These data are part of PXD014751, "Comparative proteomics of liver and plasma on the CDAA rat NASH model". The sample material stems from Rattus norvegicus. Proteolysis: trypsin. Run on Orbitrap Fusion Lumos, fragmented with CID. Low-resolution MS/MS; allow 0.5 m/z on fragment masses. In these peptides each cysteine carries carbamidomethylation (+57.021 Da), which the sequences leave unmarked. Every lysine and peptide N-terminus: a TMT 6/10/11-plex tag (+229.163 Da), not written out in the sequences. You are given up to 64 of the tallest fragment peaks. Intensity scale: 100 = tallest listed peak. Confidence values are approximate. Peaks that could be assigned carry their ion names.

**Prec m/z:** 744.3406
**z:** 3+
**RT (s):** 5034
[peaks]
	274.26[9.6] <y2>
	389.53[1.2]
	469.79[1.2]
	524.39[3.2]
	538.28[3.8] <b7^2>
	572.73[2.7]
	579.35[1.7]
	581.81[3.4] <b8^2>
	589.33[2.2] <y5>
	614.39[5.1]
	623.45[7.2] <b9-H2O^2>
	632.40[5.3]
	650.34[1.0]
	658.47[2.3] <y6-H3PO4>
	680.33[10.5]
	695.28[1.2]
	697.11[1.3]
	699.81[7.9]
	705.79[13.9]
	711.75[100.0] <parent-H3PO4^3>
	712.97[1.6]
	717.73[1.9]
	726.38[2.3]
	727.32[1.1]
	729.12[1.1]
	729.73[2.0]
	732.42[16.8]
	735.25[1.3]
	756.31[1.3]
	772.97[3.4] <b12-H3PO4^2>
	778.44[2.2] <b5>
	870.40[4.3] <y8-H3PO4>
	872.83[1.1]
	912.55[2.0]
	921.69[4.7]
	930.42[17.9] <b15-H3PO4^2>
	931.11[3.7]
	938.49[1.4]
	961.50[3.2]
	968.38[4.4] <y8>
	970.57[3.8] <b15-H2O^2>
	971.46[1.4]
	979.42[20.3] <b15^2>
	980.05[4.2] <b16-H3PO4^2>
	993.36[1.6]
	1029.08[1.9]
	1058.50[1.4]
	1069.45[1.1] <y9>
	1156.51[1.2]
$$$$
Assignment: VLHAQCHSTPDS[+79.9663]AEDVR - near certain
PTMs: phosphorylation on S12
Error: -1.8 ppm
Share of listed intensity explained: 64%
Cleavages seen: 6 of 16